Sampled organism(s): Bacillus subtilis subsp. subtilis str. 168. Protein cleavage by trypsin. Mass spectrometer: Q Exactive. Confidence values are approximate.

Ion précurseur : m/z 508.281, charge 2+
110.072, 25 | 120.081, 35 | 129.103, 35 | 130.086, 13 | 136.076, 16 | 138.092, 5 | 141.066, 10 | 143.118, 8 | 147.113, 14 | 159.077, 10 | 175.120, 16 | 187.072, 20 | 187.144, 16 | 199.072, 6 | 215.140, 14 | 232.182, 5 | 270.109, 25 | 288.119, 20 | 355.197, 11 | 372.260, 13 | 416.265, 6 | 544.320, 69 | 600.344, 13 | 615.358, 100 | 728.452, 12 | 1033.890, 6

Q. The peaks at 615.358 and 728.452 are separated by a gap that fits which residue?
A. The spacing comes out at 113.094. That corresponds to leucine or isoleucine (L/I), residue mass 113.084.

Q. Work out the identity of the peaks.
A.
175.120  y1
416.265  y3
544.320  y5
615.358  y6
728.452  y7
187.072  b2
288.119  b3
270.109  b3-H2O
159.077  a2
187.144  int(TL-CO)
215.140  int(TL)

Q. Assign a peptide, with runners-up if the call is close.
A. ADTLAGALQR
Chance of being right: 99%
Could also be: none